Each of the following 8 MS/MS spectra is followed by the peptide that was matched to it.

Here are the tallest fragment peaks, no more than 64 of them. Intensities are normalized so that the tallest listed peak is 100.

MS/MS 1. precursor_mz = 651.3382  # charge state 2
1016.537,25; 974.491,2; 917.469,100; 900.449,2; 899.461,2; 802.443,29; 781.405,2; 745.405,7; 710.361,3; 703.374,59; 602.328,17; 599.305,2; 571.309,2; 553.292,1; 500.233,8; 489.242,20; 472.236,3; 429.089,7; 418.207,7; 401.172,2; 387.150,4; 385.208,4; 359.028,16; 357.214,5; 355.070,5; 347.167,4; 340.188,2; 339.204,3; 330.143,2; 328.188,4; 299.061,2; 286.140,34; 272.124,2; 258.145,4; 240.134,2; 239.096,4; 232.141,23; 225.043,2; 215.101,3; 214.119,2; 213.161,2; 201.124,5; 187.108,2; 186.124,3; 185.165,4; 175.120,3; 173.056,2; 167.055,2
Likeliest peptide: GDLVDVTLAADGR
P(correct): 99%
Mods: none; Formula: C54H92N16O21; Calculated mass: 1300.6623 Da; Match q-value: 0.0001; Protein's organism: Trichoplusia ni; Order not fixed by the main ion series: G1-D2
Assignments:
b2: 173.056
y1: 175.120
int LV-CO: 185.165
int VT: 201.124
int LV: 213.161
y2: 232.141
a3: 258.145
b3: 286.140
int DLV: 328.188
y3-NH3: 330.143
y3: 347.167
a4: 357.214
b4: 385.208
y4: 418.207
y5: 489.242
b5: 500.233
a6: 571.309
b6: 599.305
y6: 602.328
y7: 703.374
y8: 802.443
y9-H2O: 899.461
y9-NH3: 900.449
y9: 917.469
y10: 1016.537

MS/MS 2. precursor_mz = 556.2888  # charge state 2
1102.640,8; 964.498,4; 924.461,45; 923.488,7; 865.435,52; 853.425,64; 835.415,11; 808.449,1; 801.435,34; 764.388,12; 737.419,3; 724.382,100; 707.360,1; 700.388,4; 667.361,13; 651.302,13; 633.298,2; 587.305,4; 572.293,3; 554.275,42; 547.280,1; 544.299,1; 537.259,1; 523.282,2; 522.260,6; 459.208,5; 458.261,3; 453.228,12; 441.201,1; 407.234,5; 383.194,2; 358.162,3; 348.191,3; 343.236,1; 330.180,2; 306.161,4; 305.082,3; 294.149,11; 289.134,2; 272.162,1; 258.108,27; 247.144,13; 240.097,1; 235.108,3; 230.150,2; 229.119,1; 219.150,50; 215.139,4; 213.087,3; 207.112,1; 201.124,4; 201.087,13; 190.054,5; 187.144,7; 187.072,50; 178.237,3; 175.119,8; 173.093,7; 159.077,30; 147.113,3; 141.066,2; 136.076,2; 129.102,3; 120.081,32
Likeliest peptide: FVTLEDIM[Oxidation]K
P(correct): 99%
Mods: oxidation on M8; Formula: C50H82N10O16S; Calculated mass: 1110.5631 Da; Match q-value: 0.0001; Protein's organism: Spodoptera frugiperda; Order not fixed by the main ion series: none
Assignments:
imm(F): 120.081
y1-H2O: 129.102
y1: 147.113
a2: 219.150
y2-CH4SO: 230.150
b2: 247.144
y2: 294.149
b3-H2O: 330.180
y3-CH4SO: 343.236
b3: 348.191
int LED: 358.162
y3: 407.234
y4-CH4SO: 458.261
int TLED: 459.208
y4: 522.260
p-H2O(2+): 547.280
y5-CH4SO: 587.305
y5-H2O: 633.298
y5: 651.302
y6-CH4SO: 700.388
y6: 764.388
y7-CH4SO: 801.435
y7: 865.435
y8: 964.498

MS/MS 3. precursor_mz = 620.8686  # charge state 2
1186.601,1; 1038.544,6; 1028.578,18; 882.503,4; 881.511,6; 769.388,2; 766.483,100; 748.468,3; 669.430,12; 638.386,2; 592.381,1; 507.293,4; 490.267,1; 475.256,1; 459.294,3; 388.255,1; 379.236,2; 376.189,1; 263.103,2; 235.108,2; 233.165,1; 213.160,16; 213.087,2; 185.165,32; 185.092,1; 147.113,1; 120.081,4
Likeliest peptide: VIFDPPLAQIK
P(correct): 99%
Mods: none; Formula: C60H97N13O15; Calculated mass: 1239.7227 Da; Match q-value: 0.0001; Protein's organism: Trichoplusia ni; Order not fixed by the main ion series: V1-I2, P6-L7, Q9-I10
Assignments:
imm(F): 120.081
y1: 147.113
int DP-CO: 185.092
a2: 185.165
int DP: 213.087
b2: 213.160
int FD-CO: 235.108
int FD: 263.103
int IFD: 376.189
int PPLA: 379.236
y3: 388.255
y4: 459.294
b4: 475.256
int PPLAQ: 507.293
y6: 669.430
y7: 766.483
y8: 881.511
y9: 1028.578

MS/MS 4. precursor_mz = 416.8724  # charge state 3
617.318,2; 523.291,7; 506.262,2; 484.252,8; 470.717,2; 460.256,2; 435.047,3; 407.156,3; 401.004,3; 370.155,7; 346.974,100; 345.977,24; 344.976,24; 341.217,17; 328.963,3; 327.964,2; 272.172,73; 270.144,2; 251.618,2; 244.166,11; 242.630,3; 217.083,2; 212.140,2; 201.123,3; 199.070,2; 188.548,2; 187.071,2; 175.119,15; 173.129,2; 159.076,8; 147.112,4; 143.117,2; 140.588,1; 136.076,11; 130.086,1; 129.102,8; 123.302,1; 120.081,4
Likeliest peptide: KVYDQMPDPR
P(correct): 90%
Mods: none; Formula: C54H85N15O17S; Calculated mass: 1247.5969 Da; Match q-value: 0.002; Order not fixed by the main ion series: K1-D4, Q5-M6, P7-D8
Assignments:
imm(Y): 136.076
y1: 175.119
y4(2+): 242.630
y2: 272.172
int YDQ: 407.156
y4: 484.252
b4: 506.262

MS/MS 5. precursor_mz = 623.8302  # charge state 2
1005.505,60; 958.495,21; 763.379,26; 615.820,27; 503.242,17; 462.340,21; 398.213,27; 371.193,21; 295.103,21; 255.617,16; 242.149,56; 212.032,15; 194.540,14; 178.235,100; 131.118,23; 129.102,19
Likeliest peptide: LQELHLDHNK
P(correct): 90%
Mods: none; Formula: C54H87N17O17; Calculated mass: 1245.6466 Da; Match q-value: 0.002; Protein's organism: Trichoplusia ni; Order not fixed by the main ion series: L1-Q2, H5-D7, H8-K10
Assignments:
y1-H2O: 129.102
b2: 242.149
b3: 371.193
y3: 398.213
y6: 763.379
y8: 1005.505

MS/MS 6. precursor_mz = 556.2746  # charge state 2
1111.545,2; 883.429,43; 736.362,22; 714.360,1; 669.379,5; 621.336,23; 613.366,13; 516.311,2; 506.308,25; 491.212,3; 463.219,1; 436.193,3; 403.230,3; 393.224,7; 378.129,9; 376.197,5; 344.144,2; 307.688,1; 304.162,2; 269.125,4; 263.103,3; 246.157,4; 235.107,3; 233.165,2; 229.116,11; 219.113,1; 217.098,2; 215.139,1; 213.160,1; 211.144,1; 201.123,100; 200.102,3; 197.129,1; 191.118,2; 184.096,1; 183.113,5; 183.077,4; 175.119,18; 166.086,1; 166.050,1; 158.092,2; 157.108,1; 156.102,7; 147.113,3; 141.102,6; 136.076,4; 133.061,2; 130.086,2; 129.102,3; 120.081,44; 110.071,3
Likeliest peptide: DIFDDLFAR
P(correct): 99%
Mods: none; Formula: C51H74N12O16; Calculated mass: 1110.5346 Da; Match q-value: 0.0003; Order not fixed by the main ion series: D1-I2
Assignments:
imm(F): 120.081
y1-H2O: 157.108
y1-NH3: 158.092
y1: 175.119
int FA-CO: 191.118
a2: 201.123
int FA: 219.113
b2: 229.116
int FD-CO: 235.107
y2: 246.157
int FD: 263.103
int DDL: 344.144
y3-NH3: 376.197
int FDD: 378.129
y3: 393.224
a4: 463.219
b4: 491.212
y4: 506.308
y5: 621.336
y6: 736.362
y7: 883.429
p: 1111.545

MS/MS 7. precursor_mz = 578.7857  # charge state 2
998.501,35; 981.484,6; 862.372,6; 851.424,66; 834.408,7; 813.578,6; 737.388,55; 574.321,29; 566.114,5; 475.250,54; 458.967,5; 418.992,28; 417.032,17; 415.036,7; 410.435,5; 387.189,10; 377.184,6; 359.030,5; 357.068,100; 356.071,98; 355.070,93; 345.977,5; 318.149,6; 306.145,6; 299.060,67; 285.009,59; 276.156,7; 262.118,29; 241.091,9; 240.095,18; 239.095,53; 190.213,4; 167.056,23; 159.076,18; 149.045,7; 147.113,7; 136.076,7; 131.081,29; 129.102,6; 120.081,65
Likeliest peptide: SAFNYVAQEK
P(correct): 99%
Mods: none; Formula: C52H77N13O17; Calculated mass: 1155.5560 Da; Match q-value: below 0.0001; Protein's organism: Trichoplusia ni; Order not fixed by the main ion series: S1-A2, A7-Q8
Assignments:
imm(F): 120.081
y1-H2O: 129.102
a2: 131.081
imm(Y): 136.076
y1: 147.113
b2: 159.076
y2: 276.156
b3: 306.145
int NYV: 377.184
y3-NH3: 387.189
y4: 475.250
y5: 574.321
y6: 737.388
y7-NH3: 834.408
y7: 851.424
y8-NH3: 981.484
y8: 998.501

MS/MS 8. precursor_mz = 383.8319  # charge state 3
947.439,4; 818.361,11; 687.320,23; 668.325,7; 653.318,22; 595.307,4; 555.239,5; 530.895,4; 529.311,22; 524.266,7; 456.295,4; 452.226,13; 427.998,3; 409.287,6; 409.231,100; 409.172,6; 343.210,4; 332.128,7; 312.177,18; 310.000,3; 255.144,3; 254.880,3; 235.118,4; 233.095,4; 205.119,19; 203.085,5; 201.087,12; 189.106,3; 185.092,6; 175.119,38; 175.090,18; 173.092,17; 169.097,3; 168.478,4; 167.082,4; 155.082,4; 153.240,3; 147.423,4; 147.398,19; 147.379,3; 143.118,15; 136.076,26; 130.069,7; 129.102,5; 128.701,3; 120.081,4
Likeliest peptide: MAEMYDPHR
P(correct): 99%
Mods: none; Formula: C48H72N14O15S2; Calculated mass: 1148.4743 Da; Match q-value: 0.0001; Protein's organism: Trichoplusia ni; Order not fixed by the main ion series: M1-A2, Y5-D6
Assignments:
imm(Y): 136.076
int AE-CO: 173.092
a2: 175.090
y1: 175.119
int AE: 201.087
b2: 203.085
y3(2+): 205.119
int PH: 235.118
y2: 312.177
b3: 332.128
y3: 409.231
y5: 687.320
y6: 818.361

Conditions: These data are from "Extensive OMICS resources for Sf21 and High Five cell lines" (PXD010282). Species listed for the study: Spodoptera frugiperda and Trichoplusia ni. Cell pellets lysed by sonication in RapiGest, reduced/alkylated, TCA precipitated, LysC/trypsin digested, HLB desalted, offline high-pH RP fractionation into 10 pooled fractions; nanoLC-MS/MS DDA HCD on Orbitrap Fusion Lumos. Proteins were subjected to digestion with trypsin. Fragment m/z values are singly charged equivalents where a charge could be assigned, and as recorded otherwise.